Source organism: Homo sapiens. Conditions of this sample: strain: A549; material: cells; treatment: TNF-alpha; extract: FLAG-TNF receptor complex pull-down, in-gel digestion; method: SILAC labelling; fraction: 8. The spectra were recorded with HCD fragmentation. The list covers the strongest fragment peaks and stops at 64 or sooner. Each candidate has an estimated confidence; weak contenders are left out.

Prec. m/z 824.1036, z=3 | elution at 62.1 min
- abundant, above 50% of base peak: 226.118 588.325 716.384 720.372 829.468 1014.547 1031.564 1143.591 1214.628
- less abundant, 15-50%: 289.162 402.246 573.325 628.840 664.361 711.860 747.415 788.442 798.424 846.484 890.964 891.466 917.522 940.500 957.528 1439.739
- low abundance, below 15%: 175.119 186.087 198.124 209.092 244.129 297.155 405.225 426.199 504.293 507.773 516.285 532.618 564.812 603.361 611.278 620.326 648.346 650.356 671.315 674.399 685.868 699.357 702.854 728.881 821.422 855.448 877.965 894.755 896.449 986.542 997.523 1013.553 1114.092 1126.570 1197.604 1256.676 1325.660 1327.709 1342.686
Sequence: DKPVAHVVANPQAEGQLQWLNR (confidence 99%)
Modifications: none; Share of listed intensity explained: 84%; Taxon: Homo sapiens; Precursor neutral mass: 2469.289 Da
Fragment ions: 175.119 is y_1 | 186.087 is int. AN | 226.118 is b_2-18 | 244.129 is b_2 | 289.162 is y_2 | 297.155 is int. PQA | 402.246 is y_3 | 405.225 is int. PVAH | 426.199 is int. PQAE | 504.293 is int. PVAHV | 507.773 is y_8(2+) | 516.285 is b_10(2+) | 564.812 is b_11(2+) | 588.325 is y_4 | 603.361 is int. PVAHVV | 611.278 is int. PQAEGQ | 620.326 is b_12-17(2+) | 628.840 is b_12(2+) | 648.346 is b_6 | 664.361 is b_13(2+) | 699.357 is y_5-17 | 711.860 is y_12-17(2+) | 716.384 is y_5 | 720.372 is y_12(2+) | 728.881 is b_14(2+) | 747.415 is b_7 | 821.422 is b_16(2+) | 829.468 is y_6 | 846.484 is b_8 | 877.965 is b_17(2+) | 917.522 is b_9 | 940.500 is y_7-17 | 957.528 is y_7 | 997.523 is y_8-17 | 1013.553 is b_10-18 | 1014.547 is y_8 | 1031.564 is b_10 | 1114.092 is y_20(2+) | 1126.570 is y_9-17 | 1143.591 is y_9 | 1197.604 is y_10-17 | 1214.628 is y_10 | 1256.676 is b_12 | 1325.660 is y_11-17 | 1327.709 is b_13 | 1342.686 is y_11 | 1439.739 is y_12